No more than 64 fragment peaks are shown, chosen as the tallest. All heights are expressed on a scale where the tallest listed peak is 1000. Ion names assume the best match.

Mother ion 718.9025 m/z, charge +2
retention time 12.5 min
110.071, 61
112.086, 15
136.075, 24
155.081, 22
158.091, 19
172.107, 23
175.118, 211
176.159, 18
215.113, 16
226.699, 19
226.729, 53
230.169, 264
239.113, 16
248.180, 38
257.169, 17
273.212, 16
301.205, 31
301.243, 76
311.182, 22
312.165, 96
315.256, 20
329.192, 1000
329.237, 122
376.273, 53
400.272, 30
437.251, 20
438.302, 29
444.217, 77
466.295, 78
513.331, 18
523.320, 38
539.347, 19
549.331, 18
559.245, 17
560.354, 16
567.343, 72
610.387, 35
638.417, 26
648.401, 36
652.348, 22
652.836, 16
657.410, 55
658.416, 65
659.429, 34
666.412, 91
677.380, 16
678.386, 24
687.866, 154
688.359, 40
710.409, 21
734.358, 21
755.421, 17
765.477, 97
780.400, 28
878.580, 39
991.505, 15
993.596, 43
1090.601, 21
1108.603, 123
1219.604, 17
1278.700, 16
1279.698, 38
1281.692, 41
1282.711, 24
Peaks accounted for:
175.12  y1
329.19  y3
444.22  y4
559.25  y5
329.24  b1
466.30  b2
567.34  b3
666.41  b4
765.48  b5
993.60  b7
1108.60  b8
158.09  y1-NH3
215.11  y2-NH3
311.18  y3-H2O
312.17  y3-NH3
549.33  b3-H2O
648.40  b4-H2O
1090.60  b8-H2O
301.24  a1
438.30  a2
539.35  a3
638.42  a4
155.08  internal PG
239.11  internal HT
437.25  internal HTVV
110.07  Imm-H
112.09  Imm-R-NH3
230.17  intact tag
Assignment: (tmt)-VHTVVLN(deam)DPGR
Posterior probability: 0.99
Theoretical neutral mass: 1435.7986 Da | Cleavages seen: 9 of 10 | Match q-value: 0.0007 | Taxon: Arabidopsis thaliana

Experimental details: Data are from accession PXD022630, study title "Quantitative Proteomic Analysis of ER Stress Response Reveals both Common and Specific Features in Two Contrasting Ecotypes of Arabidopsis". Taxonomy: Arabidopsis thaliana. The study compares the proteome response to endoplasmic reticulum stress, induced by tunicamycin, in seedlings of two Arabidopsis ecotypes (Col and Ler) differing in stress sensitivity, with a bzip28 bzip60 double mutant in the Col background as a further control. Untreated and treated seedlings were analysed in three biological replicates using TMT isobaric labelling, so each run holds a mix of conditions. Experimental condition: material: whole seedlings. Cleaved with trypsin. These are HCD spectra acquired on Q Exactive.